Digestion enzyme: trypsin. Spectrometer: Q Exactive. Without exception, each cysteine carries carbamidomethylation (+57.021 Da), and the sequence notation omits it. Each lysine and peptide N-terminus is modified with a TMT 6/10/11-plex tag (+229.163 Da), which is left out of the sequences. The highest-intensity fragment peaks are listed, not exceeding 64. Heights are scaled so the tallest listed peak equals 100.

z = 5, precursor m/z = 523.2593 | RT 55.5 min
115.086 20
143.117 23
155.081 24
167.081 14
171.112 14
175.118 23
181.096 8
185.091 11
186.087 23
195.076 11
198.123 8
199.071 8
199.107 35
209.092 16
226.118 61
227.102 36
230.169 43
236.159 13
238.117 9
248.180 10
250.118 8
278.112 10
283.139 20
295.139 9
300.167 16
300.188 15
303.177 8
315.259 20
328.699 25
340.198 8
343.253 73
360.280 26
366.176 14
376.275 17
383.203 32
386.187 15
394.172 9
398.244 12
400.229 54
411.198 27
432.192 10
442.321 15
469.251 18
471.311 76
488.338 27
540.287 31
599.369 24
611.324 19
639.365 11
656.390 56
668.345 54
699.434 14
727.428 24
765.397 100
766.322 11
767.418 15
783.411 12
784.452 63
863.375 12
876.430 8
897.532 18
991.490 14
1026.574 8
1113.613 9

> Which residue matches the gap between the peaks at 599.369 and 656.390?
The distance between the peaks is 57.021, which fits the residue mass of glycine (G), 57.021.

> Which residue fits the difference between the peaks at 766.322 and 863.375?
Measured gap 97.053 versus residue mass 97.053: a match to proline (P).

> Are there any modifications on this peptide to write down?
Yes, this peptide has phosphorylation on S20.

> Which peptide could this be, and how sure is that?
LQQGAGLESPQGQPEPGAAS(+79.97)PQR
Estimated confidence: confident, 99%
Alternatives: none found

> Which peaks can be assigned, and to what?
int GL-CO	143.12
int PG	155.08
int SP-H2O	167.08
int GL	171.11
y1	175.12
int SP	185.09
int QG	186.09
int PQ-CO	198.12
int PE-CO	199.11
int PE-H2O	209.09
int PQ	226.12
int PE	227.10
tag ion	230.17
int PQG	283.14
y2	303.18
a1	315.26
b1	343.25
y3-NH3	383.20
y3	400.23
int PQGQ	411.20
y8++	432.19
y4-H3PO4	469.25
b2	471.31
y5-H3PO4	540.29
b3	599.37
y6-H3PO4	611.32
b4-NH3	639.37
b4	656.39
y7-H3PO4	668.35
a5	699.43
b5	727.43
y8-H3PO4	765.40
y7	766.32
b6-NH3	767.42
b6	784.45
y8	863.38
b7	897.53
y10-H3PO4	991.49
b8	1026.57
b9	1113.61

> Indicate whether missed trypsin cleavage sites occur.
No.

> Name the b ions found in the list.
b1, b2, b3, b4, b5, b6, b7, b8 and b9.

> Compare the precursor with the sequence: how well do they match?
The m/z calculates to 523.2592, so the error is +0.3 ppm.

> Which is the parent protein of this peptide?
Coiled-coil domain-containing protein 86 (CCDC86, Q9H6F5), residues 72 to 94.